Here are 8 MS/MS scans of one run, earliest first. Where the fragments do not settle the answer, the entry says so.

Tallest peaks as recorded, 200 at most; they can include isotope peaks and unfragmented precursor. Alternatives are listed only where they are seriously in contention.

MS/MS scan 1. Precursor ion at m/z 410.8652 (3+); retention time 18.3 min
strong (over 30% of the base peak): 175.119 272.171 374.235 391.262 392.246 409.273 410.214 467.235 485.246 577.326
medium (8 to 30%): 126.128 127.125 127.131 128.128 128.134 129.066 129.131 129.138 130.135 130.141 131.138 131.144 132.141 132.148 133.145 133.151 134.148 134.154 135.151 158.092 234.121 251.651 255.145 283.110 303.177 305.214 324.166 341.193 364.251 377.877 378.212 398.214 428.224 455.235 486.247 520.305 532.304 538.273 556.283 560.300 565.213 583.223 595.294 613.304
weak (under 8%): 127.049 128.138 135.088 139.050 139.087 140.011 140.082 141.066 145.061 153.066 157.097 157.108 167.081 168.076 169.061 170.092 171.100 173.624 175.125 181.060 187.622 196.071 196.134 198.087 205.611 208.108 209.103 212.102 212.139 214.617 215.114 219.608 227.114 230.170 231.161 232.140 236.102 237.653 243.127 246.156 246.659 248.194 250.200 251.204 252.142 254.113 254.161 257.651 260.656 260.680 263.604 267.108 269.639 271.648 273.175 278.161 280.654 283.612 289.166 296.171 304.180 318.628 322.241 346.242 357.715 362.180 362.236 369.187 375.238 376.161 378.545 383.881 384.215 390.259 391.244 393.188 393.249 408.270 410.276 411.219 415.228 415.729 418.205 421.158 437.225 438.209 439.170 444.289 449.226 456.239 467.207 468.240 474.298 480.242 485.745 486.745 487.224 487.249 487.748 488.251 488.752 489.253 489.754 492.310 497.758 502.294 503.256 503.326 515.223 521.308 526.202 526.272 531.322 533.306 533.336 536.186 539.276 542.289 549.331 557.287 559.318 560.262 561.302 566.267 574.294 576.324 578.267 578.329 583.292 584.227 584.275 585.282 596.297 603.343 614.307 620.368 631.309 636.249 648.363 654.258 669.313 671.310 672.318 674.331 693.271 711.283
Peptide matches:
- [TMTpro]-SQGAGSS[Phospho]PR (99%)
Assignments:
  175.119 y1+
  272.171 y2+
  439.170 y3+
  526.202 y4+
  263.604 y4++
  583.223 y5+
  654.258 y6+
  711.283 y7+
  392.246 b1+
  520.305 b2+
  577.326 b3+
  648.363 b4+
  157.108 y1-H2O+
  158.092 y1-NH3+
  254.161 y2-H2O+
  255.145 y2-NH3+
  341.193 y3-H3PO4+
  421.158 y3-H2O+
  171.100 y3-H3PO4++
  428.224 y4-H3PO4+
  214.617 y4-H3PO4++
  485.246 y5-H3PO4+
  565.213 y5-H2O+
  243.127 y5-H3PO4++
  283.110 y5-H2O++
  556.283 y6-H3PO4+
  636.249 y6-H2O+
  318.628 y6-H2O++
  613.304 y7-H3PO4+
  693.271 y7-H2O+
  502.294 b2-H2O+
  559.318 b3-H2O+
  560.300 b3-NH3+
  364.251 a1+
  492.310 a2+
  549.331 a3+
  620.368 a4+
  127.049 int GS-H2O
  129.066 int GA
  145.061 int GS
  305.214 cleaved tag
  126.128 reporter
  127.125 reporter
  127.131 reporter
  128.128 reporter
  128.134 reporter
  128.138 reporter
  129.131 reporter
  129.138 reporter
  130.135 reporter
  130.141 reporter
  131.138 reporter
  131.144 reporter
  132.141 reporter
  132.148 reporter
  133.145 reporter
  133.151 reporter
  134.148 reporter
  134.154 reporter
  135.151 reporter
  273.175 y2+ iso1
  283.612 y5-H2O++ iso1
  393.249 b1+ iso1
  486.247 y5-H3PO4+ iso1
  487.249 y5-H3PO4+ iso2
  521.308 b2+ iso1
  557.287 y6-H3PO4+ iso1
  561.302 b3-NH3+ iso1
  578.329 b3+ iso1
  584.227 y5+ iso1
  614.307 y7-H3PO4+ iso1

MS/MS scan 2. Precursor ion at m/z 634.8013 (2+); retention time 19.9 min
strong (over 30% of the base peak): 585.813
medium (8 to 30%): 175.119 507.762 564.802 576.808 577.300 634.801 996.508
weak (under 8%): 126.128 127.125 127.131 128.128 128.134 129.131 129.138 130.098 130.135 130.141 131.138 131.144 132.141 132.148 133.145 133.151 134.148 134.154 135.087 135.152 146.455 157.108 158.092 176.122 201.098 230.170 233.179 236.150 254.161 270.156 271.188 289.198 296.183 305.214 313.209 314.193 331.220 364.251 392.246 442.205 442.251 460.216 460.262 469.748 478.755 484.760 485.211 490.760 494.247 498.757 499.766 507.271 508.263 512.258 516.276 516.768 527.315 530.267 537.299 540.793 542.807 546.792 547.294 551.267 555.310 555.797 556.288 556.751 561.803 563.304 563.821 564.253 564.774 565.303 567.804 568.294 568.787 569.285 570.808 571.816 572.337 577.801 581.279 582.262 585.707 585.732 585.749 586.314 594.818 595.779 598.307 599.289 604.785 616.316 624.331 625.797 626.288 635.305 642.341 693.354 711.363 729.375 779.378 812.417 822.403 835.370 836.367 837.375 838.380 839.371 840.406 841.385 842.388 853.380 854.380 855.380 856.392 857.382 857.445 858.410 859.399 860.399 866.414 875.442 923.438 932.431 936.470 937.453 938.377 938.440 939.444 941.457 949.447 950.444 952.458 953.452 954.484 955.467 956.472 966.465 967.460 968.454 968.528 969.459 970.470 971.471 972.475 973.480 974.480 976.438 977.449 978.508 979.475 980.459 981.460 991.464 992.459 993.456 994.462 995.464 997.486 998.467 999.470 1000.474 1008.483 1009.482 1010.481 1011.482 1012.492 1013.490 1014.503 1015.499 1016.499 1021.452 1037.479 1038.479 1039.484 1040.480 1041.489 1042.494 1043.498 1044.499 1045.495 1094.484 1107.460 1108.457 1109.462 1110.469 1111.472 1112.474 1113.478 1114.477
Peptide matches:
- [TMTpro]-SYS[Phospho]SERR (55%)
- [TMTpro]-SYSS[Phospho]ERR (45%)
The fragments leave the site open.
Assignments for the first candidate:
  175.119 y1+
  331.220 y2+
  460.262 y3+
  392.246 b1+
  555.310 b2+
  938.377 b5+
  1094.484 b6+
  157.108 y1-H2O+
  158.092 y1-NH3+
  313.209 y2-H2O+
  314.193 y2-NH3+
  442.251 y3-H2O+
  530.267 y4-NH3+
  616.316 y5-H3PO4+
  779.378 y6-H3PO4+
  537.299 b2-H2O+
  624.331 b3-H3PO4+
  711.363 b4-H3PO4+
  840.406 b5-H3PO4+
  996.508 b6-H3PO4+
  498.757 b6-H3PO4++
  364.251 a1+
  527.315 a2+
  585.813 precursor-H3PO4++
  625.797 precursor-H2O++
  626.288 precursor-NH3++
  634.801 precursor++
  305.214 cleaved tag
  126.128 reporter
  127.125 reporter
  127.131 reporter
  128.128 reporter
  128.134 reporter
  129.131 reporter
  129.138 reporter
  130.135 reporter
  130.141 reporter
  131.138 reporter
  131.144 reporter
  132.141 reporter
  132.148 reporter
  133.145 reporter
  133.151 reporter
  134.148 reporter
  134.154 reporter
  135.152 reporter
  176.122 y1+ iso1
  586.314 precursor-H3PO4++ iso1
  635.305 precursor++ iso1

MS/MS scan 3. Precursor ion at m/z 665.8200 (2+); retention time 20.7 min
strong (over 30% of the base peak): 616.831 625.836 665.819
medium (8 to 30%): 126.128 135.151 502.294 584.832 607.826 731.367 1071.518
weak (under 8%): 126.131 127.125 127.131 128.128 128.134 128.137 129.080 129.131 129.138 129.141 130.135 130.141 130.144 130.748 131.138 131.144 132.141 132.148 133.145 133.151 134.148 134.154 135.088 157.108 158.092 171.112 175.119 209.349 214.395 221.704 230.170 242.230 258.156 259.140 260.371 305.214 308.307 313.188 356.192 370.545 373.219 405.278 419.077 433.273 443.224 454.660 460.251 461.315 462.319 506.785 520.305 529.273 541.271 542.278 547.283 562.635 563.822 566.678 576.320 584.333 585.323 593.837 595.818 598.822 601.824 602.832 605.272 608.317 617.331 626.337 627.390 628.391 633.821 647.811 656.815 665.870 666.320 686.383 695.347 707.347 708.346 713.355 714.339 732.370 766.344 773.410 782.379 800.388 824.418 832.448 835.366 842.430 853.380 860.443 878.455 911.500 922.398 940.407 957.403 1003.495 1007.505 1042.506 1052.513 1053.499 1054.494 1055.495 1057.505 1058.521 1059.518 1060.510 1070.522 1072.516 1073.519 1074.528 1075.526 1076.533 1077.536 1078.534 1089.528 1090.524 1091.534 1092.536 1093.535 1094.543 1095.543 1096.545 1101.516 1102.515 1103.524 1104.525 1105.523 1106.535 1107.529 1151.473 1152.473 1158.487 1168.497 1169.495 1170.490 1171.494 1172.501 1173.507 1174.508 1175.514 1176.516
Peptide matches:
- [TMTpro]-QS[Phospho]PSSSPTR (99%)
Assignments:
  175.119 y1+
  373.219 y3+
  460.251 y4+
  547.283 y5+
  731.367 y7+
  433.273 b1+
  157.108 y1-H2O+
  158.092 y1-NH3+
  258.156 y2-H2O+
  259.140 y2-NH3+
  356.192 y3-NH3+
  443.224 y4-NH3+
  529.273 y5-H2O+
  713.355 y7-H2O+
  714.339 y7-NH3+
  800.388 y8-H3PO4+
  502.294 b2-H3PO4+
  686.383 b4-H3PO4+
  766.344 b4-H2O+
  773.410 b5-H3PO4+
  853.380 b5-H2O+
  860.443 b6-H3PO4+
  940.407 b6-H2O+
  405.278 a1+
  616.831 precursor-H3PO4++
  656.815 precursor-H2O++
  665.819 precursor++
  305.214 cleaved tag
  126.128 reporter
  126.131 reporter
  127.125 reporter
  127.131 reporter
  128.128 reporter
  128.134 reporter
  128.137 reporter
  129.131 reporter
  129.138 reporter
  129.141 reporter
  130.135 reporter
  130.141 reporter
  130.144 reporter
  131.138 reporter
  131.144 reporter
  132.141 reporter
  132.148 reporter
  133.145 reporter
  133.151 reporter
  134.148 reporter
  134.154 reporter
  135.151 reporter
  617.331 precursor-H3PO4++ iso1
  666.320 precursor++ iso1
  732.370 y7+ iso1

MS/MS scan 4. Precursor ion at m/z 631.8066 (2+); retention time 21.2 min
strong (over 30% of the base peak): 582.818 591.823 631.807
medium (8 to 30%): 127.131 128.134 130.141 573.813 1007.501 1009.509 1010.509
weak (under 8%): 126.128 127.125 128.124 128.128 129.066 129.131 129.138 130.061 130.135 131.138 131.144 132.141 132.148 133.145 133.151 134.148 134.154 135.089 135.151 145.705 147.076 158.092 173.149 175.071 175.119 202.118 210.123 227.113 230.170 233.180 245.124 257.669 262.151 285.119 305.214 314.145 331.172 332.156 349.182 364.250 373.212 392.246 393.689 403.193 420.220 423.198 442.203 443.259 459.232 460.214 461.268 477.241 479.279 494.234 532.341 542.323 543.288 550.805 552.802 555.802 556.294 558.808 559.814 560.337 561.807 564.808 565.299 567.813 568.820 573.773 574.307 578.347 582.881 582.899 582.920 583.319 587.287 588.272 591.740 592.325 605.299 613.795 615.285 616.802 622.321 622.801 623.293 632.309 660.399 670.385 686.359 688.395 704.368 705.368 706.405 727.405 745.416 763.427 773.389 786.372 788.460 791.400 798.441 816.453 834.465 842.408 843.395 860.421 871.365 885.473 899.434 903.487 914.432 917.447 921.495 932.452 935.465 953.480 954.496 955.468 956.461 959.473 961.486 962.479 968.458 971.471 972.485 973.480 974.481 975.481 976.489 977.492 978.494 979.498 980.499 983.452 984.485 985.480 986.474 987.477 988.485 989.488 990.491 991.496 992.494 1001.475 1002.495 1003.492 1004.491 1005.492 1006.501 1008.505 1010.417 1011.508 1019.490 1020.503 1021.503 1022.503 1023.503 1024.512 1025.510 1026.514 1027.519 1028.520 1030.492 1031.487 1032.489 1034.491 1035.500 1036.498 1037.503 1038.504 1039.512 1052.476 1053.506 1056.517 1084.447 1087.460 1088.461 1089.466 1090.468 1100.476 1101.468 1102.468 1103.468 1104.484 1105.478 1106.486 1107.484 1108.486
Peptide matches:
- [TMTpro]-SS[Phospho]VQGASSR (98%)
Assignments:
  175.119 y1+
  262.151 y2+
  349.182 y3+
  420.220 y4+
  477.241 y5+
  605.299 y6+
  704.368 y7+
  871.365 y8+
  392.246 b1+
  786.372 b4+
  843.395 b5+
  914.432 b6+
  158.092 y1-NH3+
  245.124 y2-NH3+
  331.172 y3-H2O+
  332.156 y3-NH3+
  403.193 y4-NH3+
  459.232 y5-H2O+
  460.214 y5-NH3+
  587.287 y6-H2O+
  588.272 y6-NH3+
  686.359 y7-H2O+
  773.389 y8-H3PO4+
  461.268 b2-H3PO4+
  560.337 b3-H3PO4+
  688.395 b4-H3PO4+
  745.416 b5-H3PO4+
  816.453 b6-H3PO4+
  903.487 b7-H3PO4+
  983.452 b7-H2O+
  364.250 a1+
  582.818 precursor-H3PO4++
  622.801 precursor-H2O++
  623.293 precursor-NH3++
  631.807 precursor++
  129.066 int GA
  147.076 int SS-CO
  175.071 int SS
  305.214 cleaved tag
  126.128 reporter
  127.125 reporter
  127.131 reporter
  128.124 reporter
  128.128 reporter
  128.134 reporter
  129.131 reporter
  129.138 reporter
  130.135 reporter
  130.141 reporter
  131.138 reporter
  131.144 reporter
  132.141 reporter
  132.148 reporter
  133.145 reporter
  133.151 reporter
  134.148 reporter
  134.154 reporter
  135.151 reporter
  632.309 precursor++ iso1
  705.368 y7+ iso1

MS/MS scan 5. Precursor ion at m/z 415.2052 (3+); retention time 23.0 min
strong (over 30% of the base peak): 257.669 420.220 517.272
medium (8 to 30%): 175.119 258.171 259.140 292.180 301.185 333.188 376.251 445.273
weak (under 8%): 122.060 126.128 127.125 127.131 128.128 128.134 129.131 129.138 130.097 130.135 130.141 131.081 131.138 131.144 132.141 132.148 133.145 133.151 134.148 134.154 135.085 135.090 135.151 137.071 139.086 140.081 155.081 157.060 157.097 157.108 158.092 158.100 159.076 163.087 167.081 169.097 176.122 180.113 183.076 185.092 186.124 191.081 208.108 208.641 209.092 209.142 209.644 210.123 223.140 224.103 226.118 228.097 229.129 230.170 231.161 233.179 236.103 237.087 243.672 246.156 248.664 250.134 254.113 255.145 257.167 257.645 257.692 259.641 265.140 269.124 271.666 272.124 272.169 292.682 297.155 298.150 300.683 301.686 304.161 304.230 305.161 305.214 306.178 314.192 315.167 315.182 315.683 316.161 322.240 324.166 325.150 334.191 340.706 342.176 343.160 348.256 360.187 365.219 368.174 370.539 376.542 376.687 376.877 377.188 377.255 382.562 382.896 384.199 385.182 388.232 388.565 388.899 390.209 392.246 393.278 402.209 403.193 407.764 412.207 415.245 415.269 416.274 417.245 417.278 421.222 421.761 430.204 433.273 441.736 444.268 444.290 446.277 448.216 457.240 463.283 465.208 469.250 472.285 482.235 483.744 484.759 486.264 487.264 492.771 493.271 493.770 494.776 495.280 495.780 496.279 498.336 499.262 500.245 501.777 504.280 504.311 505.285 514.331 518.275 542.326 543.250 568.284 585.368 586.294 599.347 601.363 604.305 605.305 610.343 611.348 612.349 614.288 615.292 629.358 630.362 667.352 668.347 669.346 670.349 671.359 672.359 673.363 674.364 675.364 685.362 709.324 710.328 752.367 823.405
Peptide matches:
- [TMTpro]-AS[Phospho]PSPSSAR (98%)
Assignments:
  175.119 y1+
  246.156 y2+
  333.188 y3+
  420.220 y4+
  517.272 y5+
  259.140 y5++
  604.305 y6+
  376.251 b1+
  543.250 b2+
  157.108 y1-H2O+
  158.092 y1-NH3+
  229.129 y2-NH3+
  316.161 y3-NH3+
  402.209 y4-H2O+
  403.193 y4-NH3+
  499.262 y5-H2O+
  500.245 y5-NH3+
  250.134 y5-H2O++
  586.294 y6-H2O+
  342.176 y7-H2O++
  445.273 b2-H3PO4+
  542.326 b3-H3PO4+
  629.358 b4-H3PO4+
  709.324 b4-H2O+
  348.256 a1+
  131.081 int SA-CO
  157.097 int PS-CO
  159.076 int SA
  167.081 int PS-H2O
  185.092 int PS
  254.113 int SPS-H2O
  272.124 int SPS
  343.160 int PSSA
  305.214 cleaved tag
  126.128 reporter
  127.125 reporter
  127.131 reporter
  128.128 reporter
  128.134 reporter
  129.131 reporter
  129.138 reporter
  130.135 reporter
  130.141 reporter
  131.138 reporter
  131.144 reporter
  132.141 reporter
  132.148 reporter
  133.145 reporter
  133.151 reporter
  134.148 reporter
  134.154 reporter
  135.151 reporter
  158.100 int PS-CO iso1
  176.122 y1+ iso1
  259.641 y5++ iso1
  334.191 y3+ iso1
  421.222 y4+ iso1
  446.277 b2-H3PO4+ iso1
  518.275 y5+ iso1
  605.305 y6+ iso1
  630.362 b4-H3PO4+ iso1
  710.328 b4-H2O+ iso1

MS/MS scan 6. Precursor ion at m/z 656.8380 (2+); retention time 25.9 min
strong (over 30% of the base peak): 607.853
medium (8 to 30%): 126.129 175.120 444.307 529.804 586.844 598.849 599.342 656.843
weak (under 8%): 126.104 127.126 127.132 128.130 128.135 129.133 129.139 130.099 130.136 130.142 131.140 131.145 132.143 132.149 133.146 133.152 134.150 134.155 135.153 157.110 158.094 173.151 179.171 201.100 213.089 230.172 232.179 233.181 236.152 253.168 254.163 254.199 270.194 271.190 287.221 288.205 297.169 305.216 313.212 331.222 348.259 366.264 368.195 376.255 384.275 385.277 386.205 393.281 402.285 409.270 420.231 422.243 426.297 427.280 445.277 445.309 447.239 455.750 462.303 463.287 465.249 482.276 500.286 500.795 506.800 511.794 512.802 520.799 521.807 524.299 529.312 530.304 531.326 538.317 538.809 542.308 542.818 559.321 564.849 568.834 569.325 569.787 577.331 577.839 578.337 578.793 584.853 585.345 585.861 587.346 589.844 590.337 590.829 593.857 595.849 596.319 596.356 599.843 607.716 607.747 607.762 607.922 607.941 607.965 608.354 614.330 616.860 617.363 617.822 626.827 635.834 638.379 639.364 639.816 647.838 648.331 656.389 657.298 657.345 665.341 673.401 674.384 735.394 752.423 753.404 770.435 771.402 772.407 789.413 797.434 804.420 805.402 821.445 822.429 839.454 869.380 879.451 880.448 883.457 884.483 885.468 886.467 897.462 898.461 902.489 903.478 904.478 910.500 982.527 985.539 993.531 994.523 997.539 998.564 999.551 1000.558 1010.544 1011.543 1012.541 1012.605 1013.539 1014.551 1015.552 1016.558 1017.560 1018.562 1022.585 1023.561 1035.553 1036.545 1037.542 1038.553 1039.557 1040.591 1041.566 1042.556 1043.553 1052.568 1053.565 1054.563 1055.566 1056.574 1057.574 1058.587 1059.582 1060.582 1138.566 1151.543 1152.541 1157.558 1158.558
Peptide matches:
- [TMTpro]-AS[Phospho]NPDLRR (99%)
Assignments:
  175.120 y1+
  331.222 y2+
  444.307 y3+
  559.321 y4+
  770.435 y6+
  376.255 b1+
  869.380 b5+
  1138.566 b7+
  569.787 b7++
  157.110 y1-H2O+
  158.094 y1-NH3+
  313.212 y2-H2O+
  426.297 y3-H2O+
  427.280 y3-NH3+
  542.308 y4-NH3+
  638.379 y5-H2O+
  639.364 y5-NH3+
  752.423 y6-H2O+
  753.404 y6-NH3+
  839.454 y7-H3PO4+
  420.231 y7-H3PO4++
  445.277 b2-H3PO4+
  771.402 b5-H3PO4+
  884.483 b6-H3PO4+
  1040.591 b7-H3PO4+
  520.799 b7-H3PO4++
  348.259 a1+
  607.853 precursor-H3PO4++
  647.838 precursor-H2O++
  648.331 precursor-NH3++
  213.089 int PD
  270.194 int LR
  482.276 int PDLR
  305.216 cleaved tag
  126.129 reporter
  127.126 reporter
  127.132 reporter
  128.130 reporter
  128.135 reporter
  129.133 reporter
  129.139 reporter
  130.136 reporter
  130.142 reporter
  131.140 reporter
  131.145 reporter
  132.143 reporter
  132.149 reporter
  133.146 reporter
  133.152 reporter
  134.150 reporter
  134.155 reporter
  135.153 reporter
  445.309 y3+ iso1
  772.407 b5-H3PO4+ iso1

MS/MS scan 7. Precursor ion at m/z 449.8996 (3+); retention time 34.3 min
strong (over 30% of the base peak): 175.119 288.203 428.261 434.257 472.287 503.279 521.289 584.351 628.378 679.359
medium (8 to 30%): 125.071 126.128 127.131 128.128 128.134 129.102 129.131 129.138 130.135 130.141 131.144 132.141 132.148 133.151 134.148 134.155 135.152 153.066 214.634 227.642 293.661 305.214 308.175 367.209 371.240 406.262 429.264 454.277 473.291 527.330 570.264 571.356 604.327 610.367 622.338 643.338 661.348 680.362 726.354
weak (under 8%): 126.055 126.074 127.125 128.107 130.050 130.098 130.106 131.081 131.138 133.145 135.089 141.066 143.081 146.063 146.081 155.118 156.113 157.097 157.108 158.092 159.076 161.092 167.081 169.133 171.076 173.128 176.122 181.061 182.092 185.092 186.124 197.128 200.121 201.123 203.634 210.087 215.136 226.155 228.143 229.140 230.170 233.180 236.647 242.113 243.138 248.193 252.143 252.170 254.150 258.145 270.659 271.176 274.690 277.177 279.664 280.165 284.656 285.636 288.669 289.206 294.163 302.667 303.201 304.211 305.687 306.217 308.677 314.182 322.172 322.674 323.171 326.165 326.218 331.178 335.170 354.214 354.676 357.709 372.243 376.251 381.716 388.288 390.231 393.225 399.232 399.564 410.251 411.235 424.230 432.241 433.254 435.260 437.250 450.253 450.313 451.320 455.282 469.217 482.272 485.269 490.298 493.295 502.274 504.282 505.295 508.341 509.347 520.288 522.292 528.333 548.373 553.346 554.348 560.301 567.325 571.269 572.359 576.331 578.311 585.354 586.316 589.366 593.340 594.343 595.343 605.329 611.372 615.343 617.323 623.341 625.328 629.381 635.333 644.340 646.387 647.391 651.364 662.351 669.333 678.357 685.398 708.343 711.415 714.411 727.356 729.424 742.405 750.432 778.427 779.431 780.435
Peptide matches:
- [TMTpro]-ESTGVTT[Phospho]LR (99%)
Assignments:
  175.119 y1+
  288.203 y2+
  469.217 y3+
  570.264 y4+
  285.636 y4++
  669.333 y5+
  335.170 y5++
  726.354 y6+
  434.257 b1+
  521.289 b2+
  622.338 b3+
  679.359 b4+
  778.427 b5+
  157.108 y1-H2O+
  158.092 y1-NH3+
  271.176 y2-NH3+
  371.240 y3-H3PO4+
  186.124 y3-H3PO4++
  472.287 y4-H3PO4+
  236.647 y4-H3PO4++
  571.356 y5-H3PO4+
  326.165 y5-H2O++
  628.378 y6-H3PO4+
  708.343 y6-H2O+
  354.676 y6-H2O++
  729.424 y7-H3PO4+
  503.279 b2-H2O+
  604.327 b3-H2O+
  661.348 b4-H2O+
  406.262 a1+
  493.295 a2+
  594.343 a3+
  651.364 a4+
  750.432 a5+
  129.102 int GV-CO
  131.081 int TG-CO
  141.066 int TG-H2O
  157.097 int GV
  159.076 int TG
  173.128 int VT-CO
  201.123 int VT
  258.145 int TGV
  305.214 cleaved tag
  126.128 reporter
  127.125 reporter
  127.131 reporter
  128.128 reporter
  128.134 reporter
  129.131 reporter
  129.138 reporter
  130.135 reporter
  130.141 reporter
  131.138 reporter
  131.144 reporter
  132.141 reporter
  132.148 reporter
  133.145 reporter
  133.151 reporter
  134.148 reporter
  134.155 reporter
  135.152 reporter
  176.122 y1+ iso1
  289.206 y2+ iso1
  306.217 cleaved tag iso1
  372.243 y3-H3PO4+ iso1
  435.260 b1+ iso1
  473.291 y4-H3PO4+ iso1
  504.282 b2-H2O+ iso1
  522.292 b2+ iso1
  571.269 y4+ iso1
  572.359 y5-H3PO4+ iso1
  595.343 a3+ iso1
  605.329 b3-H2O+ iso1
  623.341 b3+ iso1
  629.381 y6-H3PO4+ iso1
  662.351 b4-H2O+ iso1
  680.362 b4+ iso1
  727.356 y6+ iso1
  779.431 b5+ iso1
  780.435 b5+ iso2

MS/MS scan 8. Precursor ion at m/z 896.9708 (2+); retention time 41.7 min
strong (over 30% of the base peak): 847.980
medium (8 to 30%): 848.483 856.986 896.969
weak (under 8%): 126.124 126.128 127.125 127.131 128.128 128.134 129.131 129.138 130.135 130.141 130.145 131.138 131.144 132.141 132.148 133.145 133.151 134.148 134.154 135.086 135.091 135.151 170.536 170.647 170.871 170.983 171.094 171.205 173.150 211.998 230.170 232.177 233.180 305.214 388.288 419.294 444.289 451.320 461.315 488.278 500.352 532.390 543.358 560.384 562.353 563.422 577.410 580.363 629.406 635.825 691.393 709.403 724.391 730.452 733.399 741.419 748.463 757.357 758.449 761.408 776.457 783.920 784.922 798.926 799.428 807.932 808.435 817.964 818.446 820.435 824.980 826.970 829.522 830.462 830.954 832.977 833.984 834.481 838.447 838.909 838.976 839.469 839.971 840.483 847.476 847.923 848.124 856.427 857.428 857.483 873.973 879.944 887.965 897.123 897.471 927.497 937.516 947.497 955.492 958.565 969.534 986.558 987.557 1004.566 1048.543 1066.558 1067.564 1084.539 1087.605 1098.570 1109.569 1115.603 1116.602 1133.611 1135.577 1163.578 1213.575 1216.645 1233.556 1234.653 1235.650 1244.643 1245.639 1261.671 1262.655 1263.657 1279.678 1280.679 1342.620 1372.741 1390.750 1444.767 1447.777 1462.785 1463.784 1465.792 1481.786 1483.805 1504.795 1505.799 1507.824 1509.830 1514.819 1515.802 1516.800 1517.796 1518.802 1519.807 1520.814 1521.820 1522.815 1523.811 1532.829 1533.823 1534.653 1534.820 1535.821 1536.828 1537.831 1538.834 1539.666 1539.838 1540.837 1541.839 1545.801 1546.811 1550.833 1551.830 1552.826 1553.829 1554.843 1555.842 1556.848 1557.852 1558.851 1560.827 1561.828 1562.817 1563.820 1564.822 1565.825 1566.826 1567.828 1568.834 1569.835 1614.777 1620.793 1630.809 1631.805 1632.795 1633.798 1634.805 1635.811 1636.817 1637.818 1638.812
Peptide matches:
- [TMTpro]-RVS[Phospho]EVEEEK[TMTpro] (99%)
Assignments:
  451.320 y1+
  580.363 y2+
  709.403 y3+
  838.447 y4+
  937.516 y5+
  1066.558 y6+
  1233.556 y7+
  461.315 b1+
  560.384 b2+
  856.427 b4+
  955.492 b5+
  1084.539 b6+
  1213.575 b7+
  1342.620 b8+
  562.353 y2-H2O+
  691.393 y3-H2O+
  820.435 y4-H2O+
  1048.543 y6-H2O+
  1135.577 y7-H3PO4+
  1234.653 y8-H3PO4+
  543.358 b2-NH3+
  629.406 b3-H3PO4+
  758.449 b4-H3PO4+
  986.558 b6-H3PO4+
  1115.603 b7-H3PO4+
  1244.643 b8-H3PO4+
  532.390 a2+
  927.497 a5+
  847.980 precursor-H3PO4++
  887.965 precursor-H2O++
  896.969 precursor++
  305.214 cleaved tag
  126.124 reporter
  126.128 reporter
  127.125 reporter
  127.131 reporter
  128.128 reporter
  128.134 reporter
  129.131 reporter
  129.138 reporter
  130.135 reporter
  130.141 reporter
  130.145 reporter
  131.138 reporter
  131.144 reporter
  132.141 reporter
  132.148 reporter
  133.145 reporter
  133.151 reporter
  134.148 reporter
  134.154 reporter
  135.151 reporter
  848.483 precursor-H3PO4++ iso1
  857.428 b4+ iso1
  897.471 precursor++ iso1
  987.557 b6-H3PO4+ iso1
  1067.564 y6+ iso1
  1116.602 b7-H3PO4+ iso1
  1235.650 y8-H3PO4+ iso1
  1245.639 b8-H3PO4+ iso1

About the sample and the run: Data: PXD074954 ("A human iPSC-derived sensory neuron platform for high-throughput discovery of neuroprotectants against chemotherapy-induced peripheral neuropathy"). Biological source: Homo sapiens. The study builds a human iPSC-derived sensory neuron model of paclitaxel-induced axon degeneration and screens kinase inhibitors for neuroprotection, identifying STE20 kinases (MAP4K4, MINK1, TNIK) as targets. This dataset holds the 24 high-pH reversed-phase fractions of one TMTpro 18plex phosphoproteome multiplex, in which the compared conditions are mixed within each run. Conditions of this sample: run type: fraction series; extract: Fe-NTA phosphopeptide enrichment; fraction: 19. Protein digestion was performed with trypsin. Instrument used: Orbitrap Ascend. Fragmentation used: HCD.